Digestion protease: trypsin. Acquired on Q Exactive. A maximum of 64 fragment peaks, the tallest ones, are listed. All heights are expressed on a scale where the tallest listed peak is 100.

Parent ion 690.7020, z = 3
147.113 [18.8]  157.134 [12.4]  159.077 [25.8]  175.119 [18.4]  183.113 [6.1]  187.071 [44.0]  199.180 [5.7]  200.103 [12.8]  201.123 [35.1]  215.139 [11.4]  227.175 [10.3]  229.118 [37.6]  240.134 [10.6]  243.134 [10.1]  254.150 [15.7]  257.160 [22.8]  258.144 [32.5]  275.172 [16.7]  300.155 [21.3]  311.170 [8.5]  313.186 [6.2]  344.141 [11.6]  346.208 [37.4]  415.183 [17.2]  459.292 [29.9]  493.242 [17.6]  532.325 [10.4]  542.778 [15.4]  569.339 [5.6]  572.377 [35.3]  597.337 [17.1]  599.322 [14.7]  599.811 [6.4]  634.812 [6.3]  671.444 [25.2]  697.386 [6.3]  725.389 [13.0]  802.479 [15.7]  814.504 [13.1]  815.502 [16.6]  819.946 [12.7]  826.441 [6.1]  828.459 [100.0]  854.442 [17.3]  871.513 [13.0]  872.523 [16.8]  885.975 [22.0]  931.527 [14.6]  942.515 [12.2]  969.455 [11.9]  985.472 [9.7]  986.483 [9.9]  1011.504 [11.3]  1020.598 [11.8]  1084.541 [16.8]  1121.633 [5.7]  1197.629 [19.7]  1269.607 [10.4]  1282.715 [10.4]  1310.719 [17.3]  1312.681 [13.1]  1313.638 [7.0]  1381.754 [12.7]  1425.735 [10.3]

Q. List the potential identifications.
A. ADLDPTRLEQEMVLLAQK
Conf.: 99%
Next best: none

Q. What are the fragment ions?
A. y1 = 147.113, a2 = 159.077, b2 = 187.071, internal LL-CO = 199.180, internal AQ = 200.103, internal DL-CO = 201.123, internal LE-CO = 215.139, internal LL = 227.175, internal DL = 229.118, internal LE = 243.134, y2-H2O = 257.160, y2-NH3 = 258.144, y2 = 275.172, b3 = 300.155, internal LAQ = 313.186, y3 = 346.208, b4 = 415.183, y4 = 459.292, y5 = 572.377, internal PTRLE = 597.337, b11^2+ = 634.812, y6 = 671.444, internal PTRLEQ = 725.389, y7 = 802.479, y14-NH3^2+ = 819.946, y14^2+ = 828.459, b15-NH3^2+ = 854.442, y15^2+ = 885.975, y8 = 931.527, y16^2+ = 942.515, b9 = 1011.504